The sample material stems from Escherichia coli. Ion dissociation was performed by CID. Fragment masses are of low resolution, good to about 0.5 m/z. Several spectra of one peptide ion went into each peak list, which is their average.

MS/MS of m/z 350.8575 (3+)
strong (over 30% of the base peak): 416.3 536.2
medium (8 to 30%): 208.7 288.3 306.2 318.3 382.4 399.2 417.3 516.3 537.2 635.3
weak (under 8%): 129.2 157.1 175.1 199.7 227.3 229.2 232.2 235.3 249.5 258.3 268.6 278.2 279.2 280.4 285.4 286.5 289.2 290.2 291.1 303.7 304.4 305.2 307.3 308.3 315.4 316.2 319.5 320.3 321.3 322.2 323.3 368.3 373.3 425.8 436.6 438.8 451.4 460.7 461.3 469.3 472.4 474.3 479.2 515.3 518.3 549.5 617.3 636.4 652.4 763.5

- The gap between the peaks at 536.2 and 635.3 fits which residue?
  Gap of 99.1 observed, consistent with residue mass 99.1 for valine (V).

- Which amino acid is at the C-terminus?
  Arginine, written R.

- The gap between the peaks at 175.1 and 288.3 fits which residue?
  The observed gap, 113.2, agrees with the residue mass of leucine or isoleucine (L/I), 113.1.

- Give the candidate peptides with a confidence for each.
  LSDYGVQLR [0.99]

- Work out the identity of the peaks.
  157.1 = y1-H2O+, 175.1 = y1+, 208.7 = y3++, 258.3 = y4++, 268.6 = b5++, 288.3 = y2+, 318.3 = b6++, 382.4 = b7++, 399.2 = y3-NH3+, 416.3 = y3+, 417.3 = y3+ 13C, 479.2 = b4+, 515.3 = y4+, 518.3 = b5-H2O+, 536.2 = b5+, 537.2 = b5+ 13C, 617.3 = b6-H2O+, 635.3 = b6+, 636.4 = b6+ 13C

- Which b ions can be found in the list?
  b4, b5, b6 and b7.